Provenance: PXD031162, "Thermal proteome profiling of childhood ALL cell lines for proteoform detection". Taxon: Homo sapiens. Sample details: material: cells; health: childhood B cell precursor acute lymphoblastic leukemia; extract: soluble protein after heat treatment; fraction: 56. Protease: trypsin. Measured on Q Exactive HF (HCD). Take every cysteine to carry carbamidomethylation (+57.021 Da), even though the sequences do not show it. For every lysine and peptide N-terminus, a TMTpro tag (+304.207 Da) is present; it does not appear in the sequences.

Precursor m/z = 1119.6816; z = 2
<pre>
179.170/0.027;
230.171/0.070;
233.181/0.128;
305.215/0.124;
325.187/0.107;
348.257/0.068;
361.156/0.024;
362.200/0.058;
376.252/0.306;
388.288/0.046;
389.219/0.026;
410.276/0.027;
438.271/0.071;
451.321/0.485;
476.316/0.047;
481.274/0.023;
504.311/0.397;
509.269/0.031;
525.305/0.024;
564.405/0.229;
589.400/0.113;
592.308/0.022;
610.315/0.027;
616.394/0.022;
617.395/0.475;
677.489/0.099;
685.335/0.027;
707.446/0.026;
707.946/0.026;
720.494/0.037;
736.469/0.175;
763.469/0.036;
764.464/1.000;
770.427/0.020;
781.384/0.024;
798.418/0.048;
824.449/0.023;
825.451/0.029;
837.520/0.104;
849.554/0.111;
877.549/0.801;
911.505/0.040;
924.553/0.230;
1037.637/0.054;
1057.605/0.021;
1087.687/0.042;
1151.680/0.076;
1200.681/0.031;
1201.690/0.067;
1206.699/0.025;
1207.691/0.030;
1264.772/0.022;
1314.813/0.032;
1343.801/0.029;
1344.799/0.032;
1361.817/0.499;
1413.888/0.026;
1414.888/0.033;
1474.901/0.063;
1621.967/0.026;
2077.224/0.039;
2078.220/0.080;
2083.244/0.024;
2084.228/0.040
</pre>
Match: AQLFIPLNISCLLK
Assignment confidence: firm, 99%
Modifications: only the fixed ones; Formula: C92[13C]14H178N20[15N]4O25S; Backbone bonds with an ion: 13 of 13; From protein: GATOR1 complex protein DEPDC5 (DEPDC5, O75140); Position in protein: 1437-1450; Precursor neutral mass: 2237.349 Da; Stretches of unproven order: none
Assigned peaks:
<pre>
179.170/0.027 <?>;
230.171/0.070 <?>;
233.181/0.128 <?>;
305.215/0.124 <cleaved tag>;
325.187/0.107 <internal-PLN>;
348.257/0.068 <a1>;
361.156/0.024 <internal-ISC>;
362.200/0.058 <?>;
376.252/0.306 <b1>;
388.288/0.046 <?>;
389.219/0.026 <internal-QLF>;
410.276/0.027 <?>;
438.271/0.071 <internal-IPLN>;
451.321/0.485 <y1>;
476.316/0.047 <a2>;
481.274/0.023 <?>;
504.311/0.397 <b2>;
509.269/0.031 <?>;
525.305/0.024 <internal-PLNIS>;
564.405/0.229 <y2>;
589.400/0.113 <a3>;
592.308/0.022 <?>;
610.315/0.027 <?>;
616.394/0.022 <?>;
617.395/0.475 <b3>;
677.489/0.099 <y3>;
685.335/0.027 <internal-PLNISC>;
707.446/0.026 <?>;
707.946/0.026 <?>;
720.494/0.037 <?>;
736.469/0.175 <a4>;
763.469/0.036 <?>;
764.464/1.000 <b4>;
770.427/0.020 <?>;
781.384/0.024 <?>;
798.418/0.048 <?>;
824.449/0.023 <?>;
825.451/0.029 <?>;
837.520/0.104 <y4>;
849.554/0.111 <a5>;
877.549/0.801 <b5>;
911.505/0.040 <?>;
924.553/0.230 <y5>;
1037.637/0.054 <y6>;
1057.605/0.021 <?>;
1087.687/0.042 <b7>;
1151.680/0.076 <y7>;
1200.681/0.031 <?>;
1201.690/0.067 <?>;
1206.699/0.025 <?>;
1207.691/0.030 <?>;
1264.772/0.022 <y8>;
1314.813/0.032 <b9>;
1343.801/0.029 <y9-H2O>;
1344.799/0.032 <y9-NH3>;
1361.817/0.499 <y9>;
1413.888/0.026 <?>;
1414.888/0.033 <?>;
1474.901/0.063 <y10>;
1621.967/0.026 <y11>;
2077.224/0.039 <?>;
2078.220/0.080 <?>;
2083.244/0.024 <?>;
2084.228/0.040 <?>
</pre>